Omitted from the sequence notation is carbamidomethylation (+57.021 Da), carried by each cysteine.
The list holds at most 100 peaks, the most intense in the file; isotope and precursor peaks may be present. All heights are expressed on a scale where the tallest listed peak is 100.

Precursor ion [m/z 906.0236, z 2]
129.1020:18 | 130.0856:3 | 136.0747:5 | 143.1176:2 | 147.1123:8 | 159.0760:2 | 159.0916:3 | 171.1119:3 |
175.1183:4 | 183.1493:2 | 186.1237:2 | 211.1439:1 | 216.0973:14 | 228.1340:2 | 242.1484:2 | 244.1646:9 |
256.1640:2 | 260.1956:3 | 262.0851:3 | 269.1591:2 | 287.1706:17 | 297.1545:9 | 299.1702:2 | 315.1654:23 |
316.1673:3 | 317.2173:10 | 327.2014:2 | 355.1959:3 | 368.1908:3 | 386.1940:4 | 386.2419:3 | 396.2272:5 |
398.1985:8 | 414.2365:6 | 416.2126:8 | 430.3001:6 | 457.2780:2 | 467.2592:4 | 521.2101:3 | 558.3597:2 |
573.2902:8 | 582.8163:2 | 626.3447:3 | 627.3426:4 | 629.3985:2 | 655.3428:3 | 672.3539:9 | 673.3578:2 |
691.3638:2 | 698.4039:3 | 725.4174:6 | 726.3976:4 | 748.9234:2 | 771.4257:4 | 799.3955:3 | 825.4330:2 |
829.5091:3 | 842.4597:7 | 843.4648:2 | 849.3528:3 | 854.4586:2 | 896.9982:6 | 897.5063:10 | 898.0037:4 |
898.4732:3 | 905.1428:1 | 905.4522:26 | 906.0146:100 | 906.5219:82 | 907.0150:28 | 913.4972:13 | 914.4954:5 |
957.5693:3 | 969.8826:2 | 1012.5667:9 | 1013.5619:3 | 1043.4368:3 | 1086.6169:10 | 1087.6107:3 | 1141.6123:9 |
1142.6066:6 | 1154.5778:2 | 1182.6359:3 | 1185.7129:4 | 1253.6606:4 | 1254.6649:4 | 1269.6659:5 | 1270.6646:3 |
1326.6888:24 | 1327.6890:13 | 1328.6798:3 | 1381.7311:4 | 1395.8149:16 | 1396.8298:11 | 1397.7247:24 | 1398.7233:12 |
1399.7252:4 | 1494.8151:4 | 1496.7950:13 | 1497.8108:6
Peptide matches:
* KGETPLVEQSLAQIGIK (confidence 90%)
Modified residues: none; Chemical formula: C80H139N21O26; Mass error: +7.0 ppm; Backbone bonds with an ion: 13 of 16; Protein match: GMP synthase (glutamine-hydrolyzing) (A0A7M7QSJ6); Species: Nasonia vitripennis; Stretches of unproven order: K1-G2, P5-L6, S10-L11
Interpreted peaks: 906.0146 prec++, 906.5219 prec++ M+1, 315.1654 b3, 129.1020 y1-H2O, 287.1706 a3, 1395.8149 y13, 1396.8298 y13 M+1, 897.5063 prec-NH3++, 1086.6169 y10, 317.2173 y3, 297.1545 b3-H2O, 416.2126 b4, 147.1123 y1, 398.1985 b4-H2O, 896.9982 prec-H2O++, 725.4174 b7, 430.3001 y4, 1253.6606 b12, 627.3426 b12++, 1381.7311 b13, 1494.8151 b14, 1254.6649 b12 M+1, 898.0037 prec-NH3++ M+1, 1087.6107 y10 M+1, 260.1956 y2, 829.5091 y8, 957.5693 y9, 130.0856 y1-NH3, 316.1673 b3 M+1, 171.1119 internal-IG, 626.3447 b6, 1182.6359 b11, 698.4039 y13++, 748.9234 y14++, 854.4586 b8, 299.1702 internal-QIG, 582.8163 b11-H2O++, 558.3597 y5, 186.1237 b2, 691.3638 b13++, 183.1493 internal-PL-CO, 629.3985 y6, 143.1176 internal-IG-CO, 242.1484 internal-QI, 211.1439 internal-PL
Apparently also in the isolation window: SAGVVAGQEVAAVVAEEPK (2+), giving 159.0760 b2, 216.0973 b3, 244.1646 y2, 414.2365 b5, 573.2902 y5, 672.3539 y6, 771.4257 y7, 799.3955 b9, 842.4597 y8, 913.4972 y9, 1012.5667 y10, 1141.6123 y11, 1269.6659 y12, 1326.6888 y13, 1397.7247 y14, 1496.7950 y15

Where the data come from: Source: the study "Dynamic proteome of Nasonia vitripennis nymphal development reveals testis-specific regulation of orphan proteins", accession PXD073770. The analysed material came from Nasonia vitripennis. The digesting enzyme was trypsin. Acquisition instrument: Q Exactive HF.